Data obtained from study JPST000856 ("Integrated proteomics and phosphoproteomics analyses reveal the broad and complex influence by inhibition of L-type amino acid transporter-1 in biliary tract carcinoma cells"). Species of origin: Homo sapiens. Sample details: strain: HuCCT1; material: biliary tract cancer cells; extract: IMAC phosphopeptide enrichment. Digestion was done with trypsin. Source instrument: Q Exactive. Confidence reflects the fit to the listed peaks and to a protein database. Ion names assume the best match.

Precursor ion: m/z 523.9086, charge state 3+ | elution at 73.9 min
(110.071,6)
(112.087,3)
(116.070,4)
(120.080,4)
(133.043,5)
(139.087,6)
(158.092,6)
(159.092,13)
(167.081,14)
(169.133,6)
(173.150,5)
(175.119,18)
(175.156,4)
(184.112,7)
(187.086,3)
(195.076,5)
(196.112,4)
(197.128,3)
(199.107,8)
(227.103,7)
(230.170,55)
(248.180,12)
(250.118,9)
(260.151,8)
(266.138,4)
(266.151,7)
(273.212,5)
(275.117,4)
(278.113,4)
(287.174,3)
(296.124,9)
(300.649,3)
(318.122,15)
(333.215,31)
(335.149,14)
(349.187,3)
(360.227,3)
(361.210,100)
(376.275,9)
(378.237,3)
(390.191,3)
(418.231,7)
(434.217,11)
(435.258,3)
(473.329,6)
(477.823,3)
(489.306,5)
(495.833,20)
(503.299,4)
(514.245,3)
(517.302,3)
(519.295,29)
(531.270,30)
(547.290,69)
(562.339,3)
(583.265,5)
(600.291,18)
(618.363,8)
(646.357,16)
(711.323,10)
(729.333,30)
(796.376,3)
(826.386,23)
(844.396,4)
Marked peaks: 175.119 y1 +R; 335.149 y2 +C(cam); 434.217 y3 +V; 531.270 y4 +P; 266.138 y4²⁺; 361.210 b1 +(tmt)-M; 547.290 b2 +W; 646.357 b3 +V; 158.092 y1-NH3; 318.122 y2-NH3; 514.245 y4-NH3; 600.291 y5-H3PO4; 300.649 y5-H3PO4²⁺; 729.333 y6-H3PO4; 826.386 y7-H3PO4; 333.215 a1; 519.295 a2; 618.363 a3; 169.133 internal-VP-CO; 197.128 internal-VP; 199.107 internal-PE-CO; 227.103 internal-PE; 112.087 R-NH3 immonium; 133.043 C(cam) immonium; 159.092 W immonium; 230.170 intact tag
Proposed peptides:
  (tmt)-MWVPES(ph)PVC(cam)R (confidence 0.99)
Error: -2.8 ppm; Matched intensity: 71%; Cleavages seen: 7 of 9; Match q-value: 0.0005; Protein: Junctional cadherin 5-associated protein (JCAD, Q9P266); Protein positions: 896-905; Precursor neutral mass: 1568.704 Da; Order not fixed by the main ion series: P4-S6